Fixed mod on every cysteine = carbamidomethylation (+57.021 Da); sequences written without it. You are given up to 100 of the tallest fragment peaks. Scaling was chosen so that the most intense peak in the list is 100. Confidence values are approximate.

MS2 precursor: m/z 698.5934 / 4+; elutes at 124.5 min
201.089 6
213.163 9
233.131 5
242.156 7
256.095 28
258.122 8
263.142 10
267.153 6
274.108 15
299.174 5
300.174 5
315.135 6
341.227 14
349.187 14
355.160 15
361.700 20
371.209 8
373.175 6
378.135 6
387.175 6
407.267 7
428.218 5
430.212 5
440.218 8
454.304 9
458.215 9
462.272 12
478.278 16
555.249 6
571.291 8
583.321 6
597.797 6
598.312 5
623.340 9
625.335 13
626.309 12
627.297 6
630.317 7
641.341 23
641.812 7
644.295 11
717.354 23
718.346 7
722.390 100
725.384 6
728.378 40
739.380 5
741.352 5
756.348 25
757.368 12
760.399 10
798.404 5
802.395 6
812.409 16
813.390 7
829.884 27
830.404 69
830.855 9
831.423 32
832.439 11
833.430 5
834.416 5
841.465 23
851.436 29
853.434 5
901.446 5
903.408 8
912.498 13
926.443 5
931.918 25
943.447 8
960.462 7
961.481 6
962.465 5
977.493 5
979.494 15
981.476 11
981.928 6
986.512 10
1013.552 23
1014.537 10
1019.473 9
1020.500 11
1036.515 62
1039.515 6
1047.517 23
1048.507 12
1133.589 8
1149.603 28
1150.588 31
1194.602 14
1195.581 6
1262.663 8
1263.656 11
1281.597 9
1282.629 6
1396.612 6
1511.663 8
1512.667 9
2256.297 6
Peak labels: 407.267 y3+ +FLK, 623.340 y5+ +SE, 760.399 y6+ +H, 831.423 y7+ +A, 960.462 y8+ +E, 1047.517 y9+ +S, 1194.602 y10+ +F, 597.797 y10++, 1281.597 y11+ +S, 1396.612 y12+ +D, 1511.663 y13+ +D, 756.348 y13++, 829.884 y14++ +F, 903.408 y15++ +F, 931.918 y16++ +G, 630.317 b6+, 717.354 b7+ +S, 986.512 b10+ +IVG, 1133.589 b11+ +F, 943.447 y8-NH3+, 812.409 b8-H2O+, 813.390 b8-NH3+, 1262.663 b12-H2O+, 1263.656 b12-H2O+ M+1, 1512.667 y13+ M+1
Candidate sequences:
#1 ISDKDASIVGFFDDSFSEAHSEFLK, 0.99
Mods: none | Molecular formula: C126H183N29O43 | Monoisotopic mass: 2790.3025 Da | Protein match: Protein disulfide-isomerase A3 (PDIA3, P30101) | Residues: 149-173 | Species: Homo sapiens | Order not shown by the fragments: I1-A6, I8-V9, S21-E22, F23-K25

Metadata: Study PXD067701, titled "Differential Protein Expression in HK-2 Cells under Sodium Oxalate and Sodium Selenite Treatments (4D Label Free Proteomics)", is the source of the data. Sample species: Homo sapiens. Recorded for this sample: strain: HK-2; material: cells. The proteins had been digested by trypsin. Which instrument and fragmentation? Q Exactive and HCD.